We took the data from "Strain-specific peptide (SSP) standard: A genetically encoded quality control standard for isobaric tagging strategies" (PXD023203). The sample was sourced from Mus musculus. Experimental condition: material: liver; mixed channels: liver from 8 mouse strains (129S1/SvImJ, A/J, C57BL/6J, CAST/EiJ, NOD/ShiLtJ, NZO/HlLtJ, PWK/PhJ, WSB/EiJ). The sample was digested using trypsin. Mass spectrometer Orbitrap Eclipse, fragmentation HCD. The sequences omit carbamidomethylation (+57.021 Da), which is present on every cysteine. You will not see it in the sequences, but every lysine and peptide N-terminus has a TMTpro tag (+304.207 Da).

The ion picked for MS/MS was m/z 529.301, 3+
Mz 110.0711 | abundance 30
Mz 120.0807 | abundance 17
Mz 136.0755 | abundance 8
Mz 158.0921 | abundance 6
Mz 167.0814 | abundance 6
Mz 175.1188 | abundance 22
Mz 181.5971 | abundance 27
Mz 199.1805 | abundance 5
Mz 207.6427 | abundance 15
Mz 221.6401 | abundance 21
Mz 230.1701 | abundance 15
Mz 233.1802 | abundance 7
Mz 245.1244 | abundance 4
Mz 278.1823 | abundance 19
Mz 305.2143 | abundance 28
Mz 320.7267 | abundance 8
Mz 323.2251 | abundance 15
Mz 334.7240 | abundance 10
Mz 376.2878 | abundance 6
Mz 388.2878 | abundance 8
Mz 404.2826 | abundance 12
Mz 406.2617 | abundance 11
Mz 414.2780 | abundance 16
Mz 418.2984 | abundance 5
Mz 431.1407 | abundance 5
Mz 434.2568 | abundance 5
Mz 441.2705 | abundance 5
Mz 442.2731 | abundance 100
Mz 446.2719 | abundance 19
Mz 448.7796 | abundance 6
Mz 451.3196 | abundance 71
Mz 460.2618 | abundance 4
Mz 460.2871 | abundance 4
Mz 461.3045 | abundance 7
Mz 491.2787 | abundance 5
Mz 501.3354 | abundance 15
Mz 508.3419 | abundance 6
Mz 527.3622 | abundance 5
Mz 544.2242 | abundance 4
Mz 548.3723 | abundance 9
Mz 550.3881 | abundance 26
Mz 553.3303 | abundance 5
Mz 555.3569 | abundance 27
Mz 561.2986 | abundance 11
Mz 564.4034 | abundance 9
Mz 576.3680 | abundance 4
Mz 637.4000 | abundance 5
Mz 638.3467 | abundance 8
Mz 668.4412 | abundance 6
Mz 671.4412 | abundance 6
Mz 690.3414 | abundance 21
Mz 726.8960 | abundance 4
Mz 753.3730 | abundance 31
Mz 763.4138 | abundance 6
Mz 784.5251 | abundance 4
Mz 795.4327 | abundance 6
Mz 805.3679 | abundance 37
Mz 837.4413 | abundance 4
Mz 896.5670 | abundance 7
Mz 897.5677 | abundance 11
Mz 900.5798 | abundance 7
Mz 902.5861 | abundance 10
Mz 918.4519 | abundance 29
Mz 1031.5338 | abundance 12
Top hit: HLLLDEDALSR (99%)
Calculated monoisotopic mass: 1584.8796 Da
Intensity explained: 49%
Cleavages seen: 8 of 10
Protein: Peroxisomal ATPase PEX6 (Pex6, Q99LC9)
Position in protein: 554-564
Observed mass: 1584.881 Da
Order taken from the database: A8-S10
Peaks accounted for: 175.1188 y1+; 446.2719 y4+; 561.2986 y5+; 690.3414 y6+; 805.3679 y7+; 918.4519 y8+; 1031.5338 y9+; 442.2731 b1+; 221.6401 b1++; 555.3569 b2+; 278.1823 b2++; 668.4412 b3+; 334.7240 b3++; 448.7796 b5++; 158.0921 y1-NH3+; 245.1244 y2-NH3+; 414.2780 a1+; 527.3622 a2+; 431.1407 int. DEDA; 110.0711 imm H; 305.2143 cleaved tag